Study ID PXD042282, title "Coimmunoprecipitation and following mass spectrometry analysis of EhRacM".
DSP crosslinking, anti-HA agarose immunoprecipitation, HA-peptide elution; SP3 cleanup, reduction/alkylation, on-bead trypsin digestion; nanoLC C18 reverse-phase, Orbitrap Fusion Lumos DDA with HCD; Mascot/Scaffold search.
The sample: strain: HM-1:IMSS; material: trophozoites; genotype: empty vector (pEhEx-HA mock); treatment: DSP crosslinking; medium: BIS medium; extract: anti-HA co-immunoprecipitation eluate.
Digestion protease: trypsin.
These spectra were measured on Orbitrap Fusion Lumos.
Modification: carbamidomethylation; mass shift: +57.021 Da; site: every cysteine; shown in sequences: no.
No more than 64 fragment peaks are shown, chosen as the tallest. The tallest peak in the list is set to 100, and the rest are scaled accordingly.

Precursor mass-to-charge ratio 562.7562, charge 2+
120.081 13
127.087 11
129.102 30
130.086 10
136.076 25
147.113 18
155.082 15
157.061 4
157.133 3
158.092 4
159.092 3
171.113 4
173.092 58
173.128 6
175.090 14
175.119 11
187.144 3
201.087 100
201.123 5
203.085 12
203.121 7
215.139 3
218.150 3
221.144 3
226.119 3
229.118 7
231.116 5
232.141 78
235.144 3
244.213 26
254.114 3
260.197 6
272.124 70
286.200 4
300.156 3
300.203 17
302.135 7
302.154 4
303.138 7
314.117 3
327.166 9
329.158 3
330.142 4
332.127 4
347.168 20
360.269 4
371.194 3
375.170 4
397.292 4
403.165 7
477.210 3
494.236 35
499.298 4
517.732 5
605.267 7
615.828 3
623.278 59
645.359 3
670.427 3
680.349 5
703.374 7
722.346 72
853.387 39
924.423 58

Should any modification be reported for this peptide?
Yes, this peptide carries deamidation on N8.

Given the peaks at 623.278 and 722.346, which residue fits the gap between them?
The gap is 99.068, which matches valine (V), residue mass 99.068.

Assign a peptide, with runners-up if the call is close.
AEAMVEFN[Deamidated]GR [high, 99%]

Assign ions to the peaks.
m/z 175.119: y1+ +R
m/z 232.141: y2+ +G
m/z 347.168: y3+ +N[Deamidated]
m/z 494.236: y4+ +F
m/z 623.278: y5+ +E
m/z 722.346: y6+ +V
m/z 853.387: y7+ +M
m/z 924.423: y8+ +A
m/z 201.087: b2+ +AE
m/z 272.124: b3+ +A
m/z 403.165: b4+ +M
m/z 158.092: y1-NH3+
m/z 329.158: y3-H2O+
m/z 330.142: y3-NH3+
m/z 477.210: y4-NH3+
m/z 605.267: y5-H2O+
m/z 303.138: y5-H2O++
m/z 254.114: b3-H2O+
m/z 173.092: a2+
m/z 375.170: a4+
m/z 175.090: AM-CO internal
m/z 201.123: VE-CO internal
m/z 203.085: AM internal
m/z 203.121: MV-CO internal
m/z 229.118: VE internal
m/z 231.116: MV internal
m/z 302.154: AMV internal
m/z 314.117: EAM-H2O internal
m/z 332.127: EAM internal
m/z 120.081: immonium F

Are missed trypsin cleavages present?
Zero.

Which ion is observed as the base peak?
At m/z 201.087 the ion is b2+, which denotes the first 2 residues (AE), charge 1+.